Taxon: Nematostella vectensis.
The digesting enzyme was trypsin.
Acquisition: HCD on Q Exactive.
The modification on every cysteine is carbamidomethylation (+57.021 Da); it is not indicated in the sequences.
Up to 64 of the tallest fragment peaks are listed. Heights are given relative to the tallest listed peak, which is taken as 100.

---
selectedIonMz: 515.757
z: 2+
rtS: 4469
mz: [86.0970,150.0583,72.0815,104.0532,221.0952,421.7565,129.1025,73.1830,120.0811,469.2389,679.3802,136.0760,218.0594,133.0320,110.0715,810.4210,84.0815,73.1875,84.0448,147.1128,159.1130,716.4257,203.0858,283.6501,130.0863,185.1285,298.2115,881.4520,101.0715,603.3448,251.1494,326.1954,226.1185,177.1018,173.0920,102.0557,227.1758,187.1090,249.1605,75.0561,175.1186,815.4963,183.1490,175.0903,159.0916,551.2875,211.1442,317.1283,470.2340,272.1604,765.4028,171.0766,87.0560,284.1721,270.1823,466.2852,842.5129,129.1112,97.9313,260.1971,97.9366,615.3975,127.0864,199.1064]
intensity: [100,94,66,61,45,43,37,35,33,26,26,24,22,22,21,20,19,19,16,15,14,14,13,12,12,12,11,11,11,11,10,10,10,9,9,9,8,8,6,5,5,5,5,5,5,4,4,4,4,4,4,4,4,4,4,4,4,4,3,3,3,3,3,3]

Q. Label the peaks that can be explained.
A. 150.0583 = y1 +M; 221.0952 = y2 +A; 469.2389 = b4; 283.6501 = b5^2 +P; 679.3802 = b6 +L; 810.4210 = b7 +M; 881.4520 = b8 +A; 203.0858 = y2-H2O; 226.1185 = b4-H2O^2; 84.0448 = immonium E-H2O; 84.0815 = immonium K-NH3; 86.0970 = immonium L/I; 87.0560 = immonium N; 102.0557 = immonium E; 104.0532 = immonium M

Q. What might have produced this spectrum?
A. KPENPLMAM
Estimated probability: 98%

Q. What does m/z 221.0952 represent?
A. Peak m/z 221.0952 -> y2: the last 2 residues (AM), charge 1+.

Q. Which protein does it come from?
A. Uncharacterized protein (NEMVEDRAFT_v1g233305, A7SK16), residues 363 to 371.